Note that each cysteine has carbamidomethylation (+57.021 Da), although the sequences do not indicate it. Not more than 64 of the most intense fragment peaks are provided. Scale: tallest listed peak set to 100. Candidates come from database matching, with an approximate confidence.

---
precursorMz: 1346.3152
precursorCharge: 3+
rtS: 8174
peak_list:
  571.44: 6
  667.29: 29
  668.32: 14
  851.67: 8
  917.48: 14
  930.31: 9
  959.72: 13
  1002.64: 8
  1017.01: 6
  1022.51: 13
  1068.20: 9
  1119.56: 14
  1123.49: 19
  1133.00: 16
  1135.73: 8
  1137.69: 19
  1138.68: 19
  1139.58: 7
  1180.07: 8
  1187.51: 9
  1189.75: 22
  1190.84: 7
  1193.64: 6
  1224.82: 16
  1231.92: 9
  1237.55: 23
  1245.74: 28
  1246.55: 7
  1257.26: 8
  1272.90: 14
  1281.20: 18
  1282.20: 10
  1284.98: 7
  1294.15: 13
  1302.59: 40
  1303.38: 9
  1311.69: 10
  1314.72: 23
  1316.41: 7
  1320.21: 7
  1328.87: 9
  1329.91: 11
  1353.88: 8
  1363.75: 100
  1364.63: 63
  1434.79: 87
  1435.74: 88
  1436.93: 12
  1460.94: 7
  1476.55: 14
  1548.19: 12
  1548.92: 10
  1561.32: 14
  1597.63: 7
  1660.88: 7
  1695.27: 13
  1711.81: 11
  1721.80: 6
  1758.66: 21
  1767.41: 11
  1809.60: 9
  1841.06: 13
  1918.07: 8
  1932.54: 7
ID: IKPFYMQPNPENEETVLCADLIAPEGYGEIIGGSER (90%)
Modifications: only the fixed ones
Chemical formula: C178H274N44O59S2
Calculated mass: 4035.9234 Da
Matched intensity: 48%
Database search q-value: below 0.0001
Precursor neutral mass: 4035.924 Da
Fragment assignments: 917.48 y9, 1137.69 y11, 1363.75 y13, 1434.79 y14, 1660.88 y16, 1695.27 y31++, 1119.56 b9, 1918.07 b16, 959.72 b16++, 1245.74 b21++, 1302.59 b22++, 1841.06 y33-H2O++, 1180.07 b20-H2O++, 1328.87 b23-H2O++ or b11-NH3, 1364.63 y13 isotope, 1435.74 y14 isotope

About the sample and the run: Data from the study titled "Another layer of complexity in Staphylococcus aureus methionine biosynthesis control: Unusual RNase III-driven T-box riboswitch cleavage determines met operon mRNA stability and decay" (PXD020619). Taxon: Staphylococcus aureus subsp. aureus str. Newman. Proteolysis: trypsin. The technique used to fragment the peptides was CID. Fragment m/z values are accurate only to about 0.5.